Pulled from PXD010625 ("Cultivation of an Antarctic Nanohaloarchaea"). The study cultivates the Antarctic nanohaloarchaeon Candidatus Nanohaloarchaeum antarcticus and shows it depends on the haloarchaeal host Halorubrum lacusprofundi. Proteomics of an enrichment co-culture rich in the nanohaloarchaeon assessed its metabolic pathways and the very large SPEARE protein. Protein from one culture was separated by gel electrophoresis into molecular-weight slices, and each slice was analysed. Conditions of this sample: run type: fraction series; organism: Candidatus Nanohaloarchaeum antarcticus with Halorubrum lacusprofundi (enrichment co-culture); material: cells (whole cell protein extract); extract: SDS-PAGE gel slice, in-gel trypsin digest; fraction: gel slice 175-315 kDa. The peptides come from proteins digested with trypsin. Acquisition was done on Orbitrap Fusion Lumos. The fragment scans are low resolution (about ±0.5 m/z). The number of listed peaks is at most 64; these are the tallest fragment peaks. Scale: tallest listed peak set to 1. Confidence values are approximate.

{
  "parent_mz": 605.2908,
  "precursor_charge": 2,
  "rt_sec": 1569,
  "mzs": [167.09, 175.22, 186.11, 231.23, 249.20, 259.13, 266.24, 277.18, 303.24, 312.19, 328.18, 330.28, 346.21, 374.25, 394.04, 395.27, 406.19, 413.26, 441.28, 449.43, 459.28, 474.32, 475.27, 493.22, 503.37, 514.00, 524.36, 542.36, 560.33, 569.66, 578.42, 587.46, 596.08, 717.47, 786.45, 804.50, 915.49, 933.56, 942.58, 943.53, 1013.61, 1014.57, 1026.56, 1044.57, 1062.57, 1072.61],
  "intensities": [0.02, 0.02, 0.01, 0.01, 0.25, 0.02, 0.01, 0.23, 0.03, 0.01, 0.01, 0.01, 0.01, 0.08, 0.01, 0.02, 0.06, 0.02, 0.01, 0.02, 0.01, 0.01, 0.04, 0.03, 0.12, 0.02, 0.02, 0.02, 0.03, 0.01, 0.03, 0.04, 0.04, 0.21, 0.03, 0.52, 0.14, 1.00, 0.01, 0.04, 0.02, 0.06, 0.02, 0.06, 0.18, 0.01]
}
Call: FEESLTEAQR
Probability correct: 99%
Theoretical neutral mass: 1208.5673 Da
Matched intensity: 86%
Bond coverage: 8 of 9
Residues the ladder does not order: L5-T6
Peaks accounted for: 175.22 = y(1), 249.20 = a(2), 259.13 = b(2)-H2O, 277.18 = b(2), 303.24 = y(2), 374.25 = y(3), 406.19 = b(3), 475.27 = b(4)-H2O, 493.22 = b(4), 503.37 = y(4), 578.42 = a(5), 587.46 = y(5)-NH3, 717.47 = y(6), 786.45 = y(7)-H2O, 804.50 = y(7), 915.49 = y(8)-H2O, 933.56 = y(8), 1044.57 = y(9)-H2O, 1062.57 = y(9)